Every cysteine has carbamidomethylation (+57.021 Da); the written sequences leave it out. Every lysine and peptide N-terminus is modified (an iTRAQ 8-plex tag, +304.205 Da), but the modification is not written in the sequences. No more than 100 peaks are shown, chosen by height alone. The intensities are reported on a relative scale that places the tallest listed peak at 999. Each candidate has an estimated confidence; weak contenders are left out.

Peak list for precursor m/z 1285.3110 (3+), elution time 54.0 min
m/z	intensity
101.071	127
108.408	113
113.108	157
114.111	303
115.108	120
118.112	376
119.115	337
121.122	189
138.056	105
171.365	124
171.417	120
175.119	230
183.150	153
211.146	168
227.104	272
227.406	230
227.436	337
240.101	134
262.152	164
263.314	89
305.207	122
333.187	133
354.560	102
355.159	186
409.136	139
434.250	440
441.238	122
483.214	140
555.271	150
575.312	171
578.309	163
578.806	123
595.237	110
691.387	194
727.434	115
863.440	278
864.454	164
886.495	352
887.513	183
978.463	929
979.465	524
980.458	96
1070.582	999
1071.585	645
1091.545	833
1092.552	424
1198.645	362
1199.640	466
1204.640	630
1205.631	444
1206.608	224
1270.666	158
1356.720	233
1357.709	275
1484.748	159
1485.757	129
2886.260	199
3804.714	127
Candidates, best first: {"EGSLGDDLLPLGSAEPEQQEGASAGAPSPTLELASR": "fairly high, 90%"}
Elemental formula: C156[13C]7H265N44[15N]O62 | Monoisotopic mass: 3852.9172 Da | Error: -1.6 ppm | Bond coverage: 16 of 35 | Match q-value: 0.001 | Neutral mass: 3852.911 Da | Residues the ladder does not order: G2-S3, G5-D6, P10-E20, G21-A22, S23-A24, G25-A26, P27-S28, P29-L31, E32-L33
What each peak is:
y1	175.119
y2	262.152
y3	333.187
y5	575.312
y8	886.495
y10	1070.582
y12	1198.645
y14	1356.720
y16	1484.748
b1	434.250
b3	578.309
b4	691.387
b6	863.440
b7	978.463
b8	1091.545
b9	1204.640
int. LP-CO	183.150
int. LP	211.146
int. EP	227.104
int. PEQ	355.159
imm(Q)	101.071
tag reporter	113.108
tag reporter	114.111
tag reporter	115.108
tag reporter	118.112
tag reporter	119.115
tag reporter	121.122
b7 13C	979.465
y10 13C	1071.585
b8 13C	1092.552
y12 13C	1199.640
y16 13C	1485.757

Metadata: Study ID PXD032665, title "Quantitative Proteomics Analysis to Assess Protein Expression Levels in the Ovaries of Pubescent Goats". This sample is of Capra hircus origin. Conditions of this sample: strain: Anhui white goat; material: ovary; itraq mix: prepubertal and pubertal ovaries. The protein sample was treated with trypsin for digestion. Source instrument: Q Exactive HF.